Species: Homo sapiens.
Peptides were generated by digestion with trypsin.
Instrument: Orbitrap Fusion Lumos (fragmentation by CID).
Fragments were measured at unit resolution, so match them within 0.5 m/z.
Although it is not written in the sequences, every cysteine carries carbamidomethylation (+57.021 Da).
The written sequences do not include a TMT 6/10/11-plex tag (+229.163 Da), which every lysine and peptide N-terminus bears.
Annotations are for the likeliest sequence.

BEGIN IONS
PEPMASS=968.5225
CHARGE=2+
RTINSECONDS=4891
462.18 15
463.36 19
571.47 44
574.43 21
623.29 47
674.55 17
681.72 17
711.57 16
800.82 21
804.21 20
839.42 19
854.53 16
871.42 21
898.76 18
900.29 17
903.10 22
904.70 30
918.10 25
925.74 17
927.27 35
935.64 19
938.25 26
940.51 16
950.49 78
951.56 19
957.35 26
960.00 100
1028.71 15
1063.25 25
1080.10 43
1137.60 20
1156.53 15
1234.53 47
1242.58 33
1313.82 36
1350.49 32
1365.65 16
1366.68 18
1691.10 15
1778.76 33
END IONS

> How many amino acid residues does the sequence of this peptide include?
A total of 13 residues.

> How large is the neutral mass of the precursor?
1935.030 Da, i.e. (m/z − 1.00728) × 2.

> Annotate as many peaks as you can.
463.36  y2
623.29  y3
935.64  y6
1063.25  y7
1234.53  y9
1365.65  y10
571.47  b3
1242.58  b9
1313.82  b10
674.55  y10-H2O^2 or a4

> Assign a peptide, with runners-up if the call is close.
LEVMGNQLQACSK 0.99

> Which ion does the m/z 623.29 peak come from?
The ion y3 accounts for m/z 623.29: the last 3 residues (CSK), charge 1+.

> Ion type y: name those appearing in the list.
y2, y3, y6, y7, y9 and y10.

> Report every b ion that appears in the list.
b3, b9 and b10.

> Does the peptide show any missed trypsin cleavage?
None were missed.